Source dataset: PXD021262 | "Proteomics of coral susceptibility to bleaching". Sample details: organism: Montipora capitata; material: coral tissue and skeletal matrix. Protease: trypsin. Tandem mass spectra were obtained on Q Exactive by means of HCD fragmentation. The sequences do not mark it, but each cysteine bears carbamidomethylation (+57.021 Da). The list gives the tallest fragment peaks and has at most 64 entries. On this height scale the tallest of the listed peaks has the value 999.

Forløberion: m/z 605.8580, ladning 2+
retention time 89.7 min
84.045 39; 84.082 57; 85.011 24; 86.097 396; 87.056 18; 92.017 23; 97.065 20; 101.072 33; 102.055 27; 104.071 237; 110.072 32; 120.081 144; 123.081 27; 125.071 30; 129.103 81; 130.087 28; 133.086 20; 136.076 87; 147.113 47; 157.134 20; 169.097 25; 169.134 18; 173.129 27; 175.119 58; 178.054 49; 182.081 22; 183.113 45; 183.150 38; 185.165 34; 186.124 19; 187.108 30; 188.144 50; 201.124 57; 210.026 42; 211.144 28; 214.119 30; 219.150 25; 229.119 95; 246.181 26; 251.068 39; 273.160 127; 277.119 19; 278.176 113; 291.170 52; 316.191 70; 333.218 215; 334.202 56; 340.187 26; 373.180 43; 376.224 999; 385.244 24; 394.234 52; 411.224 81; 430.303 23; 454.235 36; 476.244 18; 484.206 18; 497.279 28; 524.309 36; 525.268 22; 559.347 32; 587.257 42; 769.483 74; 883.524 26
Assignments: 84.05 -> imm E-H2O, 84.08 -> imm K-NH3, 86.10 -> imm L/I, 87.06 -> imm N, 102.06 -> imm E, 129.10 -> y1-H2O, 130.09 -> y1-NH3, 147.11 -> y1, 201.12 -> a2, 229.12 -> b2, 246.18 -> y2, 385.24 -> y7++, 430.30 -> y4, 559.35 -> y5, 769.48 -> y7, 883.52 -> y8
Top hit: LDVNPIEAIVK, probability 99%
PTMs: none | Molecular formula: C55H95N13O17 | Precursor error: +3.8 ppm | Share of listed intensity explained: 24% | Bond coverage: 7 of 10 | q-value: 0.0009